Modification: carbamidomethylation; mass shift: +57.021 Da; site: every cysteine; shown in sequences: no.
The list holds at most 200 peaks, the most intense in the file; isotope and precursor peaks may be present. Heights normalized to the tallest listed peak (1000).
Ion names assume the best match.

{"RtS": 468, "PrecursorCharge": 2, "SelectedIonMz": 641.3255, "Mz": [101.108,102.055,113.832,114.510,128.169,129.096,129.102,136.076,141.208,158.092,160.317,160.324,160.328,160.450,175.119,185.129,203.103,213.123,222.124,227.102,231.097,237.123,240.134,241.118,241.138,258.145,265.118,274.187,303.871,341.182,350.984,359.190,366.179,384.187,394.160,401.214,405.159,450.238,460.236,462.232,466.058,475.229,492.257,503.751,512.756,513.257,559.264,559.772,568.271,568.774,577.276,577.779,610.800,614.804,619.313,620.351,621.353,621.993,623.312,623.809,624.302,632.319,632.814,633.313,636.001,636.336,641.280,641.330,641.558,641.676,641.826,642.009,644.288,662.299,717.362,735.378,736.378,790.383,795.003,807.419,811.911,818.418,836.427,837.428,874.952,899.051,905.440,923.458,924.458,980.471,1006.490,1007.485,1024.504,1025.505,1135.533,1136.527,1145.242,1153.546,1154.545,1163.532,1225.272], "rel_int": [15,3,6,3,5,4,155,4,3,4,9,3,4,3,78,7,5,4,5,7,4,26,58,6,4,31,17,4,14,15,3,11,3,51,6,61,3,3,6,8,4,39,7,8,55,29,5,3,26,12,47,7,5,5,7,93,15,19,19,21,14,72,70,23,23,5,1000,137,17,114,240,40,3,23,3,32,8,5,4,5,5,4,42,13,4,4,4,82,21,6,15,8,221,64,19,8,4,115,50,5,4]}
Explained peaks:
  175.119 y1 +R
  274.187 y2 +V
  492.257 y3 +W[+31.9898]
  620.351 y4 +K
  735.378 y5 +D
  836.427 y6 +T
  923.458 y7 +S
  462.232 y7^2+
  1024.504 y8 +T
  512.756 y8^2+
  1153.546 y9 +E
  577.276 y9^2+
  258.145 b2 +KE
  359.190 b3 +T
  662.299 b6 +STD
  158.092 y1-NH3
  475.229 y3-NH3
  717.362 y5-H2O
  818.418 y6-H2O
  905.440 y7-H2O
  1006.490 y8-H2O
  503.751 y8-H2O^2+
  1135.533 y9-H2O
  568.271 y9-H2O^2+
  240.134 b2-H2O
  241.118 b2-NH3
  341.182 b3-H2O
  644.288 b6-H2O
  101.108 a1
  632.319 precursor-H2O^2+
  203.103 internal ET-CO
  231.097 internal ET
  405.159 internal TSTD
  102.055 E immonium
  241.138 b2-H2O isotope
  513.257 y8^2+ isotope
  568.774 y9-H2O^2+ isotope
  577.779 y9^2+ isotope
  621.353 y4 isotope
  736.378 y5 isotope
  837.428 y6 isotope
  924.458 y7 isotope
  1007.485 y8-H2O isotope
  1025.505 y8 isotope
  1136.527 y9-H2O isotope
  1154.545 y9 isotope
Best match: KETSTDKW[+31.9898]VR
How sure: 90%
Elemental formula: C54H88N16O20
Monoisotopic mass: 1280.6361 Da
Backbone bonds with an ion: 9 of 9
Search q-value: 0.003
From protein: Titin (TTN, Q8WZ42)
Precursor neutral mass: 1280.636 Da
Order not shown by the fragments: none

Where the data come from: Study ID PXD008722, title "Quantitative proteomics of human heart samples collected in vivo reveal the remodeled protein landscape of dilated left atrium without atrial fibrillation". Sample origin: Homo sapiens. The sample: material: right atrium biopsy; clinical group: mitral valve regurgitation; fraction: 8. Enzyme used for proteolysis: trypsin. Instrument: Q Exactive, HCD.